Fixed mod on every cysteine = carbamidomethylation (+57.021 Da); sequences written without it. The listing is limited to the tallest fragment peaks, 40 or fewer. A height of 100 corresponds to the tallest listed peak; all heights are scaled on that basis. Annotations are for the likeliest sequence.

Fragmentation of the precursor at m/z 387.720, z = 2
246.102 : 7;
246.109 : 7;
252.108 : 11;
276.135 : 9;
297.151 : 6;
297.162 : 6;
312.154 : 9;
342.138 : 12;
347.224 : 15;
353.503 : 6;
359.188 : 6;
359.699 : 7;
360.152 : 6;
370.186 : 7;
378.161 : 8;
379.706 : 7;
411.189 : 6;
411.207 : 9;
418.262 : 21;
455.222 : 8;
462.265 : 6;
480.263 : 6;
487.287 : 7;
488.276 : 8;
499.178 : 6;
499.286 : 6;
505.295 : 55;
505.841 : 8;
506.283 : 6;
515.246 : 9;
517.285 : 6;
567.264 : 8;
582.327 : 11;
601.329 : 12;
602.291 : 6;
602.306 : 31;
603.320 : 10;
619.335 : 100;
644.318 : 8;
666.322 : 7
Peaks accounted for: {"y3": 347.224, "y4": 418.262, "y5": 505.295, "y6": 619.335, "b5": 515.246, "y5-H2O": 487.287, "y5-NH3": 488.276, "y6-H2O": 601.329, "y6-NH3": 602.306, "b4-NH3": 411.189, "internal SASL": 359.188}
Best match: (ac)-LNSASLK
Match confidence: 85%
Modifications: acetylation on the N-terminus | From protein: Complement decay-accelerating factor (CD55, P08174) | Position in protein: 104-110 | Observed mass: 773.425 Da

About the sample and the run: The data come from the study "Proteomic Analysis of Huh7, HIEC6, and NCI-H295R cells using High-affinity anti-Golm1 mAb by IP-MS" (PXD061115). The material is from Homo sapiens. Conditions of this sample: strain: HIEC-6; treatment: anti-Golm1 (GP73) antibody pull-down; extract: immunoprecipitation. Protease: trypsin. Measured on Bruker Daltonics timsTOF series.